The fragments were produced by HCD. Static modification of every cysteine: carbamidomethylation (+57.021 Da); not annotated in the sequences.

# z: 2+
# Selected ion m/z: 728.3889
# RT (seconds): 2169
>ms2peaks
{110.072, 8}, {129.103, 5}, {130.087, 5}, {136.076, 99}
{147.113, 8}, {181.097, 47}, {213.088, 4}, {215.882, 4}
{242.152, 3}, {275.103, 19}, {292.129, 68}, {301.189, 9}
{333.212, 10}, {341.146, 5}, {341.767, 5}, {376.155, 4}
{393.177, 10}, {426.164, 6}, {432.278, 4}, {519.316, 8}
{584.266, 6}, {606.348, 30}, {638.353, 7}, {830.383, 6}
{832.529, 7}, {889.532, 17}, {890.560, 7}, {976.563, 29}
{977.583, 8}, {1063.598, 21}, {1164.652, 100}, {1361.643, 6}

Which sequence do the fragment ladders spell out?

The precursor sits at m/z 728.3889 with charge 2+, so the neutral mass is 1454.763 Da.

y ions in order from the C-terminus, measured from water plus a proton (19.018):
y1 147.113: +128.095 = K
y(n) 333.212: +186.099 = a mass that would fit W, or S + V
y(n) 432.278: +99.066 = V
y(n) 519.316: +87.038 = S
y(n) 606.348: +87.032 = S
y(n) 832.529: +226.181 = tentatively L/I + L/I
y(n) 889.532: +57.003 = G
y(n) 976.563: +87.031 = S
y(n) 1063.598: +87.035 = S
y(n) 1164.652: +101.054 = T
Gap from the last y ion to MH+: 291.12 = a mass that would fit Q + Y

b ions, from the N-terminus, starting at a proton (1.007):
b2 292.129: +291.122 = a mass that would fit Q + Y
b3 393.177: +101.048 = T

These singly charged ions give only part of the sequence: (291.122 Da)TSSG(226.181 Da)SSV(186.099 Da)K.

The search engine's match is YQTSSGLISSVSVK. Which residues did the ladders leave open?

YQ accounts for the 291.122 gap (calc. 291.122).
LI accounts for the 226.181 gap (calc. 226.168).
SV accounts for the 186.099 gap (calc. 186.100).
Total: 1454.762 Da calculated, 1454.763 Da from the precursor.

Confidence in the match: almost certain
Marked peaks:
* 129.103 = y1-H2O
* 130.087 = y1-NH3
* 136.076 = imm Y
* 147.113 = y1
* 275.103 = b2-NH3
* 292.129 = b2
* 333.212 = y3
* 376.155 = b3-NH3
* 393.177 = b3
* 432.278 = y4
* 519.316 = y5
* 606.348 = y6
* 638.353 = y13-NH3 2+
* 832.529 = y8
* 889.532 = y9
* 976.563 = y10
* 1063.598 = y11
* 1164.652 = y12